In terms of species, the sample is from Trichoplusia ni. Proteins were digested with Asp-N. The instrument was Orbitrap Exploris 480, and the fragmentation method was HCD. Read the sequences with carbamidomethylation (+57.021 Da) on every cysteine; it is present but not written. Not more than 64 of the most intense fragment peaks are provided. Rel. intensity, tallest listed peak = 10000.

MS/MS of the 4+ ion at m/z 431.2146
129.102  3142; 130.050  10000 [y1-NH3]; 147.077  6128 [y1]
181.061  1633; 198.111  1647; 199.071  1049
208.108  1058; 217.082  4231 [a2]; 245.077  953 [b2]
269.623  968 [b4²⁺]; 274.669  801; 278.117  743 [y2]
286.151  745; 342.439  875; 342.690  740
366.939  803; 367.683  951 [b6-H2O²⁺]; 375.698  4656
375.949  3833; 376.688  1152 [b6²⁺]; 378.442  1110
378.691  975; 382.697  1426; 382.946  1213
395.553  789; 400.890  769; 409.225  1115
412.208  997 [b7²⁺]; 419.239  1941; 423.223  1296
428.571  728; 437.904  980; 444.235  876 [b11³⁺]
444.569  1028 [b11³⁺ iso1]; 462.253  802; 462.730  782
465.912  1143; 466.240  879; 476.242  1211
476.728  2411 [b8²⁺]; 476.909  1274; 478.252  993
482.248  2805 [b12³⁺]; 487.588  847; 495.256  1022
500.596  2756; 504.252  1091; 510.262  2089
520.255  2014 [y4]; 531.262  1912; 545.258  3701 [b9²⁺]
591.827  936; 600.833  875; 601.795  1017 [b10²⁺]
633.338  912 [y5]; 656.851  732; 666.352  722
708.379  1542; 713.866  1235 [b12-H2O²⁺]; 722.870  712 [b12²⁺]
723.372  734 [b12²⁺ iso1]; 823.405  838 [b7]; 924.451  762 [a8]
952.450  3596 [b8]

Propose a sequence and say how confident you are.
DEHRLTAEHLKNMQ
Confidence: very high, 99%

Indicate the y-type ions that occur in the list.
y1, y2, y4 and y5.